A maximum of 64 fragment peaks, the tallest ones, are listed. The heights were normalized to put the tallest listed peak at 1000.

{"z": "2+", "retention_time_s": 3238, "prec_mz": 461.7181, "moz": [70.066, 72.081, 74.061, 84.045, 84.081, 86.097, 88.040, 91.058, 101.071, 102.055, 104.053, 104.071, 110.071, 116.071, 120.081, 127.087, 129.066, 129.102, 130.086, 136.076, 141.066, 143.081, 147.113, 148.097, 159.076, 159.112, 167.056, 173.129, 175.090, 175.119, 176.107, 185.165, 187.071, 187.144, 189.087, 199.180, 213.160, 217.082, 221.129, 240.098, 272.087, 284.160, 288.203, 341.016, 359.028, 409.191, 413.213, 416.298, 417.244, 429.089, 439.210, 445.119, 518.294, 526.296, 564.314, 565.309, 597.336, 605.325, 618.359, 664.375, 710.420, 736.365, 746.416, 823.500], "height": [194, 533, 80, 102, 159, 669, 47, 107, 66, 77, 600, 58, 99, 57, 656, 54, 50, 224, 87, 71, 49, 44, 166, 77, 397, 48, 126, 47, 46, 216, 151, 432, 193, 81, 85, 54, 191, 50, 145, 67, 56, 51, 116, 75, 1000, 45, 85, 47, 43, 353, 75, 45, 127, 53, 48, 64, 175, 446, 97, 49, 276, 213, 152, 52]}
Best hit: DAMSTELR
How sure: near certain, 99%
Elemental formula: C36H63N11O15S | Cleavages seen: 6 of 7 | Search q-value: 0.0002 | Measured neutral mass: 921.422 Da | Order not fixed by the main ion series: D1-A2
Peak identities:
* 86.097 = imm. L/I
* 104.053 = imm. M
* 605.325 = y5
* 159.076 = a2
* 175.119 = y1
* 736.365 = y6
* 187.071 = b2
* 518.294 = y4
* 288.203 = y2
* 84.045 = imm. E-H2O
* 74.061 = imm. T
* 102.055 = imm. E
* 88.040 = a1
* 417.244 = y3

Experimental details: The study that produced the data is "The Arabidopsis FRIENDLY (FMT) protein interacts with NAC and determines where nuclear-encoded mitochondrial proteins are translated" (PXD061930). Species sampled: Arabidopsis thaliana. Sample conditions: material: seedlings; time: 8 days growth, 6 h biotin labelling; medium: liquid medium; extract: streptavidin-purified biotinylated proteins, on-bead trypsin digest. Protein cleavage by trypsin. Spectra were acquired on Q Exactive Plus.